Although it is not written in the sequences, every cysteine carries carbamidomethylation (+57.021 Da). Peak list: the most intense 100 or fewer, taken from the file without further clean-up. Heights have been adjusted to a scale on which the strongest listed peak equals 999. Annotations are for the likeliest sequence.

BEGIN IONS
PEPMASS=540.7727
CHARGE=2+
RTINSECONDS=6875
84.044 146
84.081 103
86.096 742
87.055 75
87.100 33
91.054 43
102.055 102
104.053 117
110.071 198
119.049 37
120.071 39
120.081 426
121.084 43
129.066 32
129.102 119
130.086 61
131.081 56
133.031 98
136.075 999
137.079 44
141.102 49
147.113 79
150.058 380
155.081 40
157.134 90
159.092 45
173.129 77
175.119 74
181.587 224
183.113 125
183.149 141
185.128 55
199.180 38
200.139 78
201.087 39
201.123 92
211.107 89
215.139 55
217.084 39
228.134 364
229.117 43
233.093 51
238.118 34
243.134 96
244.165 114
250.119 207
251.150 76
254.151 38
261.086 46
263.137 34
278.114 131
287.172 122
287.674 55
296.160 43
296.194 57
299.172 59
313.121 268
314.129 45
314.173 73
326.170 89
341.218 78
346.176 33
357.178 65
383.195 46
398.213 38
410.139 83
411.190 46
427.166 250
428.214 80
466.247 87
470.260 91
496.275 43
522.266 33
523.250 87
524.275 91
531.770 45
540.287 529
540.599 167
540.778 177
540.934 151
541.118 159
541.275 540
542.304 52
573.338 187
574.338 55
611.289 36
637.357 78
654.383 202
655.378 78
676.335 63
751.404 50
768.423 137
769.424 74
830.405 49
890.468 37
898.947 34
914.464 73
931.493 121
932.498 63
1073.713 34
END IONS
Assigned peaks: y1 +M 150.058, y2 +Y 313.121, y3 +N 427.166, y5 +AI 611.289, b2 +LN 228.134, b3 +L 341.218, b4 +E 470.260, b6 +AI 654.383, b7 +N 768.423, b8 +Y 931.493, y3-NH3 410.139, b2-NH3 211.107, b5-NH3 524.275, b6-NH3 637.357, b7-NH3 751.404, b8-NH3 914.464, a2 200.139, prec-H2O++ 531.770, internal-AI-CO 157.134, internal-AI 185.128, internal-EA 201.087, internal-LE-CO 215.139, internal-LE 243.134, internal-NY-CO 250.119, internal-NY 278.114, internal-LEA-H2O 296.160, internal-AIN 299.172, internal-LEA 314.173, internal-NLE 357.178, internal-NLEA 428.214, E-H2O immonium 84.044, L/I immonium 86.096, N immonium 87.055, E immonium 102.055, M immonium 104.053, Y immonium 136.075, L/I immonium iso1 87.100, Y immonium iso1 137.079, b7 iso1 769.424, b8 iso1 932.498
Match: LNLEAINYM - 0.99
PTMs: none; Molecular formula: C48H77N11O15S; Error: -1.2 ppm; Matched intensity: 50%; Bonds covered: 6 of 8; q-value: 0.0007; Peptide ends: one end was not made by the enzyme

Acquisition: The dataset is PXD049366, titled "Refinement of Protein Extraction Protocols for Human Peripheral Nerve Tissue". Organism of origin: Homo sapiens. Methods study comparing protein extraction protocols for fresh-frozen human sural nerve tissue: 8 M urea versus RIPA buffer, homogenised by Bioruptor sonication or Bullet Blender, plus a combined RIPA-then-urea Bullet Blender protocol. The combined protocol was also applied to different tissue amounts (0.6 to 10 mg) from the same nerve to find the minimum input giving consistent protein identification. The sample: material: sural nerve tissue, fresh frozen; extract: RIPA buffer then 8 M urea, Bullet Blender; dose: 4700 µg tissue. Peptides were produced with trypsin as the protease. Instrument = Orbitrap Eclipse; fragmentation = HCD.